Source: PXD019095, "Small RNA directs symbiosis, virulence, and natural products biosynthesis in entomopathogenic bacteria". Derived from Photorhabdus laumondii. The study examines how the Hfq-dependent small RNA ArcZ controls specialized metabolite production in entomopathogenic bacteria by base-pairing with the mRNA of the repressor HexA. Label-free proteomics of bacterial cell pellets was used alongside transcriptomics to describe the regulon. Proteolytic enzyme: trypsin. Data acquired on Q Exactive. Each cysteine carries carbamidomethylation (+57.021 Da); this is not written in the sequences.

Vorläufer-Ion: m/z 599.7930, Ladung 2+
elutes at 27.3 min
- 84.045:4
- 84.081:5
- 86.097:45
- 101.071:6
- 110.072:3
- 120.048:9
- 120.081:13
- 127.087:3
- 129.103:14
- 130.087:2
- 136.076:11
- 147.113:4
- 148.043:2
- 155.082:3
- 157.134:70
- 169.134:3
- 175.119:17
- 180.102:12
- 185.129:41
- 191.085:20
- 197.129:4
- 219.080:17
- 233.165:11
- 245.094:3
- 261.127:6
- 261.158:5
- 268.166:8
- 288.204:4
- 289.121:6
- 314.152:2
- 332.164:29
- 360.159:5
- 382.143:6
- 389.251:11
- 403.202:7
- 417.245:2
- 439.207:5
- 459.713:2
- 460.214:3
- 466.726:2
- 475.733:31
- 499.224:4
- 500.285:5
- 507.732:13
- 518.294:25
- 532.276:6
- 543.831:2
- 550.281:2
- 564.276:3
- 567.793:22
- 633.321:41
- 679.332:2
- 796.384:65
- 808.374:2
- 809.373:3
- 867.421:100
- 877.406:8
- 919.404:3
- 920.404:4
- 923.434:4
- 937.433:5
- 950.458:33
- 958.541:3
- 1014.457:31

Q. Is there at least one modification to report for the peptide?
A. Yes, record oxidation on M3.

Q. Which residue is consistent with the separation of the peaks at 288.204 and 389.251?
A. Subtraction gives 101.047, which matches the residue mass of threonine (T) (101.048).

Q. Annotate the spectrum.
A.
84.05 → imm E-H2O
86.10 → imm L/I
136.08 → imm Y
157.13 → a2
175.12 → y1
185.13 → b2
191.09 → internal M(ox)A-CO
219.08 → internal M(ox)A
261.13 → internal LM(ox)
268.17 → b3-CH4SO
288.20 → y2
314.15 → b3-H2O
332.16 → b3
382.14 → internal M(ox)AY
389.25 → y3
403.20 → b4
475.73 → y8-CH4SO^2+
499.22 → y8-NH3^2+
500.29 → y4-H2O
507.73 → y8^2+
518.29 → y4
532.28 → y9-CH4SO^2+
564.28 → y9^2+
567.79 → prec-CH4SO^2+
633.32 → y5
796.38 → y6
867.42 → y7
950.46 → y8-CH4SO
1014.46 → y8

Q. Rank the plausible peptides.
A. ALM(ox)AYDETLR - 99%